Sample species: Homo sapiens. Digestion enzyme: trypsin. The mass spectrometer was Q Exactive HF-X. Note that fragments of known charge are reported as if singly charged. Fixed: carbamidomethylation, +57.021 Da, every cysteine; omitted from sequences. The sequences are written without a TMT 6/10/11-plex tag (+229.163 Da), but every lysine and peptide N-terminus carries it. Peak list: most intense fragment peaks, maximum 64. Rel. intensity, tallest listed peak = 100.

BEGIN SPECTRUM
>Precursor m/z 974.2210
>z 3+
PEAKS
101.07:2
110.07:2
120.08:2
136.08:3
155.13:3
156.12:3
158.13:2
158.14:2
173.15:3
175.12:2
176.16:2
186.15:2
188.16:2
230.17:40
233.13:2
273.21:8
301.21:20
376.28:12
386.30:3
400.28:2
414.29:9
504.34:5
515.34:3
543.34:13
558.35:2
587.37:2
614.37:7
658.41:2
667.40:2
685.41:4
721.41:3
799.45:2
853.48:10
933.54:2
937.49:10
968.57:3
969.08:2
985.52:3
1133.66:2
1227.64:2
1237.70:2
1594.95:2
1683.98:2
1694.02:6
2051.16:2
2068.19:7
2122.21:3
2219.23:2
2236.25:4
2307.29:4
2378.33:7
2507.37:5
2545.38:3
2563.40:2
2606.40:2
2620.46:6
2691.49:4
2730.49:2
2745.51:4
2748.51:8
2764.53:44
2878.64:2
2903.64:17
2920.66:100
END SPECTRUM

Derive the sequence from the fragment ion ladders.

Taking the precursor at m/z 974.2210 with its charge of 3+, we get a neutral mass of 2919.641 Da.

y ions, from the C-terminus, starting at water plus a proton (19.018):
y1 376.28: +357.26 = K(+229.16)
y2 504.34: +128.06 = Q
y3 667.40: +163.06 = Y
y4 853.48: +186.08 = W
y ion 1237.70: +384.22 = a gap, not read here
y ion 1594.95: +357.25 = K(+229.16)
y ion 1694.02: +99.07 = V
y ion 2122.21: +428.19 = a gap, not read here
y ion 2236.25: +114.04 = N
y ion 2307.29: +71.04 = A
y ion 2378.33: +71.04 = A
y ion 2507.37: +129.04 = E
y ion 2620.46: +113.09 = L/I
From the end of the y ladder to the whole peptide (MH+): 300.19 = A with the terminal +229.16

b ions in order from the N-terminus, measured from a proton (1.007):
b1 301.21: +300.20 = A with the terminal +229.16
b2 414.29: +113.08 = L/I
b3 543.34: +129.05 = E
b4 614.37: +71.03 = A
b5 685.41: +71.04 = A
b6 799.45: +114.04 = N
b ion 985.52: +186.07 = a gap that may be W, or A + D, or E + G (this step gives no order)
b ion 1227.64: +242.12 = a gap that may be E + L/I, or N + Q (this step gives no order)
b ion 1683.98: +456.34 = a gap that may be K(+229.16) + V (this step gives no order)
b ion 2068.19: +384.21 = a gap, not read here
b ion 2545.38: +477.19 = a gap, not read here
Taking water and the last b ion from MH+ leaves 357.26 = K(+229.16)

Together the steps give ALEAAN[gap 186.07][gap 242.12]VK[gap 384.21]WYQK, with each open stretch written as its mass. L = Leu or Ile.

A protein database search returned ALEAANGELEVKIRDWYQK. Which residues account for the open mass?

The gap of 186.07 is GE, calculated 186.064.
The gap of 242.12 is LE, calculated 242.127.
The gap of 384.21 is IRD, calculated 384.212.
Calculated mass 2919.643 Da; observed 2919.641 Da.

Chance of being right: 99%
Marked peaks: 2920.66: precursor, 230.17: whole tag, 301.21: b1, 543.34: b3, 376.28: y1, 853.48: y4, 414.29: b2, 273.21: a1, 2378.33: y16, 2068.19: b15, 614.37: b4, 1694.02: y9, 2620.46: y18, 2507.37: y17, 504.34: y2, 685.41: b5, 2236.25: y14, 2307.29: y15, 386.30: a2, 136.08: imm. Y, 2122.21: y13, 985.52: b8, 515.34: a3, 2545.38: b18, 2051.16: b15-NH3, 799.45: b6, 2219.23: y14-NH3, 101.07: imm. Q, 1227.64: b10, 667.40: y3, 1594.95: y8, 1683.98: b12, 1237.70: y7